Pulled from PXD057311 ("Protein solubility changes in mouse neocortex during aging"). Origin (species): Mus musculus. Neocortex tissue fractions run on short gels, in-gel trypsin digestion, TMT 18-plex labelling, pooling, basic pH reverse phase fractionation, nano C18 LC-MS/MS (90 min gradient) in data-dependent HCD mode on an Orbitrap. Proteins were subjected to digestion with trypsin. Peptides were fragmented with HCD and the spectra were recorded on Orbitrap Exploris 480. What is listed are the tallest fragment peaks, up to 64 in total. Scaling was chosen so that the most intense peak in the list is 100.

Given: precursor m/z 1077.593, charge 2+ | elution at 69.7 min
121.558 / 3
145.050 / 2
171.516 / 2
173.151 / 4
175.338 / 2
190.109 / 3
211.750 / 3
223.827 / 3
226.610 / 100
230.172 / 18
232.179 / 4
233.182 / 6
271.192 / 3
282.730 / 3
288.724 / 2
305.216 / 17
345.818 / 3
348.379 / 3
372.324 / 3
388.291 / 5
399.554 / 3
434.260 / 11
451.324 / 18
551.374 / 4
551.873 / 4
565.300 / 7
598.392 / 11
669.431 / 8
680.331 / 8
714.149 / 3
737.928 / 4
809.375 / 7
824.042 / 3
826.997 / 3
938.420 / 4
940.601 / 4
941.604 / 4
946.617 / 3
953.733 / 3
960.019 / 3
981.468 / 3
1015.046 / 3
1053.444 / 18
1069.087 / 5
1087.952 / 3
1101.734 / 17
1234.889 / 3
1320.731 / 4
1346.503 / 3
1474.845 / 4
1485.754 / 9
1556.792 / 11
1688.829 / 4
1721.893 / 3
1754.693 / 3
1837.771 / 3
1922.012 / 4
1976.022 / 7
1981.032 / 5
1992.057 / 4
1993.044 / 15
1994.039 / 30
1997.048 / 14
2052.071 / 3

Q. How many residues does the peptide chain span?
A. 10 residues.

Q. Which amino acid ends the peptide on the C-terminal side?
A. Lysine [K].

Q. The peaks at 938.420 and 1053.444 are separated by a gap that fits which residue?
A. The difference is 115.024, which corresponds to aspartate (D), residue mass 115.027.

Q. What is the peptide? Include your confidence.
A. [TMTpro]-EMDEEDK[TMTpro]AFK[TMTpro]
Confidence: 99%

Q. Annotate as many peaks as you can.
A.
  451.324 y1
  598.392 y2
  669.431 y3
  1101.734 y4
  1474.845 y7
  737.928 y7++
  434.260 b1
  565.300 b2
  680.331 b3
  809.375 b4
  938.420 b5
  1053.444 b6
  1485.754 b7
  1556.792 b8
  1069.087 parent-NH3++
  305.216 whole tag

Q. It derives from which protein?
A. Translation machinery-associated protein 7 (Tma7, Q8K003), residues 21 to 30.

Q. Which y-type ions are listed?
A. y1, y2, y3, y4 and y7.